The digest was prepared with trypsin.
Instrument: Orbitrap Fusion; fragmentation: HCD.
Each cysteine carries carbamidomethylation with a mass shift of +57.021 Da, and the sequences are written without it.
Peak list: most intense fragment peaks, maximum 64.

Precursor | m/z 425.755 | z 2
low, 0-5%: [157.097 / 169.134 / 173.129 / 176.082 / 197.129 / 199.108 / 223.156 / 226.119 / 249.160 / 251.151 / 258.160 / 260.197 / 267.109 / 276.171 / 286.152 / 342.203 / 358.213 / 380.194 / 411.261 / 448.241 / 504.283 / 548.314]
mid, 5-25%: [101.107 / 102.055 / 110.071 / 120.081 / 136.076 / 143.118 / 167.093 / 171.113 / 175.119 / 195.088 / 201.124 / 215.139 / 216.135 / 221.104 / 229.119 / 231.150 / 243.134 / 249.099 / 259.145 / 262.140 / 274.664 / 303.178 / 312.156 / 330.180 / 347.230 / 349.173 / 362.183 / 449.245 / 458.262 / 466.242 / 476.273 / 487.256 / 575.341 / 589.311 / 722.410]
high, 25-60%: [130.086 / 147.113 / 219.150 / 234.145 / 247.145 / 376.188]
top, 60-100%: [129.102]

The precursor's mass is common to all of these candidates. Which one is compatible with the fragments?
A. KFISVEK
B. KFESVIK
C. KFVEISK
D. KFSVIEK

C. How many b and y ions match? 4 for A, 5 for B, 8 for C and 4 for D.

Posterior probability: 0.99
Peak annotations:
- 101.107: a_1
- 102.055: immonium E
- 120.081: immonium F
- 129.102: y_1-H2O
- 130.086: y_1-NH3
- 147.113: y_1
- 216.135: y_2-H2O
- 234.145: y_2
- 258.160: b_2-H2O
- 259.145: b_2-NH3
- 276.171: b_2
- 342.203: int VEI
- 347.230: y_3
- 358.213: b_3-NH3
- 376.188: int FVE
- 458.262: y_4-H2O
- 476.273: y_4
- 487.256: b_4-NH3
- 504.283: b_4
- 575.341: y_5
- 722.410: y_6